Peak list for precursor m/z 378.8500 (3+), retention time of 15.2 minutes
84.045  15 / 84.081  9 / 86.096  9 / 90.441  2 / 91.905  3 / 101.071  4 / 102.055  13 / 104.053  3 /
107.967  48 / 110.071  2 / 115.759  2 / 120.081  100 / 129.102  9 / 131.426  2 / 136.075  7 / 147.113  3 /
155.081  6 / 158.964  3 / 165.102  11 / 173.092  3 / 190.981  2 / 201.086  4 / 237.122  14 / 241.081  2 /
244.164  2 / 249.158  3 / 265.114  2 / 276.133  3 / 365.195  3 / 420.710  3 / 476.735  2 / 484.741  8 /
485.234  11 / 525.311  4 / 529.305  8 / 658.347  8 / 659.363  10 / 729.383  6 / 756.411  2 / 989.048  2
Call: FQ[Deamidated]EAEERPK
Match probability: 75%
Could also be: FQEAEERPK with an M+1 precursor, 25%
From protein: Heat shock protein 105 kDa (HSPH1, Q92598); Location: 706-714; Taxon: Homo sapiens
Peaks accounted for for the leading candidate: 120.081 immonium F; 84.045 immonium E-H2O; 102.055 immonium E; 485.234 y8-H2O 2+; 129.102 y1-H2O; 84.081 immonium K-NH3; 529.305 y4; 658.347 y5; 729.383 y6; 201.086 int EA; 420.710 y7-H2O 2+; 173.092 int EA-CO; 147.113 y1; 365.195 y6 2+; 244.164 y2

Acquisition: The specimen is from Homo sapiens. Experimental condition: material: cord blood-derived erythroid cells; method: label-free, Q Exactive. Protein cleavage by trypsin. Precursors were fragmented using HCD.